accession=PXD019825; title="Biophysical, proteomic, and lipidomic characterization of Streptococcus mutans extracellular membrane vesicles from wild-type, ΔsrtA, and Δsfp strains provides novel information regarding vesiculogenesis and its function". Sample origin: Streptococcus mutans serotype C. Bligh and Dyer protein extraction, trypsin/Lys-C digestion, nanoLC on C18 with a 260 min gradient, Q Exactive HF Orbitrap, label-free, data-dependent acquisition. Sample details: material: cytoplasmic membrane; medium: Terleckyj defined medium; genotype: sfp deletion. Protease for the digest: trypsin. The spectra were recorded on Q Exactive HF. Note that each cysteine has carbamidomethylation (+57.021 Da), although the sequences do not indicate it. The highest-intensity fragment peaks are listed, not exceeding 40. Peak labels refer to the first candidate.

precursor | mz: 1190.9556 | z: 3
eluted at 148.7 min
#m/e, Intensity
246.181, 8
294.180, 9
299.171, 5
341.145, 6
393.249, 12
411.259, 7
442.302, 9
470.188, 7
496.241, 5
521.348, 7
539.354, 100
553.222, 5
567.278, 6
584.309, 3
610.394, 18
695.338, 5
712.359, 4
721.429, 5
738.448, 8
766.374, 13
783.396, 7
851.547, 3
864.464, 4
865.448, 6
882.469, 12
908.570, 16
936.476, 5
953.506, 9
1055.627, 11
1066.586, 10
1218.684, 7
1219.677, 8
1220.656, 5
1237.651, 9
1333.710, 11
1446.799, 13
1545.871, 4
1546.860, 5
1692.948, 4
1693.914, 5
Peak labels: y2 +VK (246.18) | y4 +PV (442.30) | y5 +P (539.35) | y6 +A (610.39) | y7 +Q (738.45) | y8 +I (851.55) | y9 +G (908.57) | y10 +F (1055.63) | y11 +Y (1218.68) | y12 +D (1333.71) | y13 +L (1446.80) | y14 +V (1545.87) | y15 +F (1692.95) | b3 +QLG (299.17) | b6 +VDA (584.31) | b7 +Q (712.36) | b8 +A (783.40) | b9 +V (882.47) | b10 +A (953.51) | b11 +L (1066.59) | b13 +GN (1237.65) | y7-17 (721.43) | b5-17 (496.24) | b6-17 (567.28) | b7-17 (695.34) | b8-17 (766.37) | b9-18 (864.46) | b9-17 (865.45) | b10-17 (936.48) | internal PPV (294.18) | internal PNE (341.15) | internal PPVV (393.25) | internal PNEE (470.19) | y11 M+1 (1219.68)
Top candidate: QLGVDAQAVALGNPNEETAFVLDYFGIQAPPVVK
Confidence in the match: high
Next best: none close
Precursor mass error: +1.2 ppm; Intensity explained: 91%; Bond coverage: 21 of 33; From protein: Probable manganese-dependent inorganic pyrophosphatase (ppaC, O68579); Position in protein: 29-62; Protein's organism: Streptococcus mutans; Order taken from the database: Q1-G3, V4-A6, G12-N13, P14-A19, P31-V32, V33-K34